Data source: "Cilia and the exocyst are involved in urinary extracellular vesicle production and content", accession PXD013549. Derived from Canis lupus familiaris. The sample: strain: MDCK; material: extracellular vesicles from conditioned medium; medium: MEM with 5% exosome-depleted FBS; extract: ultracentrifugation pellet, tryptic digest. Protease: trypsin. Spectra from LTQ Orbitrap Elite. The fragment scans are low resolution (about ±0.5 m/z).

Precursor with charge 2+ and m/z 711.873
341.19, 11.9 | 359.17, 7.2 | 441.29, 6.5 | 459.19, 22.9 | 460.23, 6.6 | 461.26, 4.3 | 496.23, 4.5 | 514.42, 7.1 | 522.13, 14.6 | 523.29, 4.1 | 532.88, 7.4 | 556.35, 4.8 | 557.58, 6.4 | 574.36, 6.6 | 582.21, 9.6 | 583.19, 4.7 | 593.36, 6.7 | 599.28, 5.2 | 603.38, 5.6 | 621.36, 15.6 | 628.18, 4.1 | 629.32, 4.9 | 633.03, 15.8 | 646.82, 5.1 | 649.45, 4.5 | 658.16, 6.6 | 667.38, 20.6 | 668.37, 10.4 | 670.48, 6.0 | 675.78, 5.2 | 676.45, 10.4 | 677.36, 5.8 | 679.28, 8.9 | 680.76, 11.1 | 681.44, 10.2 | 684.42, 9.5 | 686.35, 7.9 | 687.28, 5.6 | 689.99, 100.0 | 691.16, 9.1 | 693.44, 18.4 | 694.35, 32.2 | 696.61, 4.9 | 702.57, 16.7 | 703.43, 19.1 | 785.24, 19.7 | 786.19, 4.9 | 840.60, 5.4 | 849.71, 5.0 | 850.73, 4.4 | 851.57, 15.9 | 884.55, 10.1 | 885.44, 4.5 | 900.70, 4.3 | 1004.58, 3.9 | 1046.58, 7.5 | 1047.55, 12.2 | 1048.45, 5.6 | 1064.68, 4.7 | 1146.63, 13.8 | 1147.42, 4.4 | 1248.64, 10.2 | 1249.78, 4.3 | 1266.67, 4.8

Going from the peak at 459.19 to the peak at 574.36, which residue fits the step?
Taking the difference yields 115.17, in agreement with aspartate (D), residue mass 115.03.

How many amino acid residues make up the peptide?
It has 11 residues.

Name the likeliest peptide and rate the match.
1) (cam)-TTVYVVEDQRR 90%

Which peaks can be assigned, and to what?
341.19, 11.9 b3-H2O | 359.17, 7.2 b3 | 441.29, 6.5 y3-H2O | 459.19, 22.9 y3 | 460.23, 6.6 y3+i | 461.26, 4.3 ? | 496.23, 4.5 ? | 514.42, 7.1 ? | 522.13, 14.6 b4 | 523.29, 4.1 b4+i | 532.88, 7.4 y8(2+) | 556.35, 4.8 y4-H2O | 557.58, 6.4 ? | 574.36, 6.6 y4 | 582.21, 9.6 y9(2+) | 583.19, 4.7 ? | 593.36, 6.7 a5 | 599.28, 5.2 ? | 603.38, 5.6 b5-H2O | 621.36, 15.6 b5 | 628.18, 4.1 ? | 629.32, 4.9 ? | 633.03, 15.8 y10(2+) | 646.82, 5.1 ? | 649.45, 4.5 ? | 658.16, 6.6 ? | 667.38, 20.6 ? | 668.37, 10.4 ? | 670.48, 6.0 ? | 675.78, 5.2 ? | 676.45, 10.4 ? | 677.36, 5.8 ? | 679.28, 8.9 ? | 680.76, 11.1 ? | 681.44, 10.2 ? | 684.42, 9.5 ? | 686.35, 7.9 y5-NH3 | 687.28, 5.6 ? | 689.99, 100.0 ? | 691.16, 9.1 ? | 693.44, 18.4 ? | 694.35, 32.2 ? | 696.61, 4.9 ? | 702.57, 16.7 ? | 703.43, 19.1 ? | 785.24, 19.7 ? | 786.19, 4.9 ? | 840.60, 5.4 ? | 849.71, 5.0 ? | 850.73, 4.4 ? | 851.57, 15.9 ? | 884.55, 10.1 y7-NH3 | 885.44, 4.5 y7-NH3+i | 900.70, 4.3 ? | 1004.58, 3.9 ? | 1046.58, 7.5 y8-H2O | 1047.55, 12.2 y8-NH3 | 1048.45, 5.6 y8-NH3+i | 1064.68, 4.7 ? | 1146.63, 13.8 y9-NH3 | 1147.42, 4.4 ? | 1248.64, 10.2 b10 | 1249.78, 4.3 b10+i | 1266.67, 4.8 ?

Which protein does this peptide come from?
Cysteine-rich and transmembrane domain-containing protein 1 (A0A8C0M9I3), residues 66 to 76.

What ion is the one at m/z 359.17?
The identity of the m/z 359.17 peak is b3: the first 3 residues (TTV), charge 1+.

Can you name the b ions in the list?
b3, b4, b5 and b10.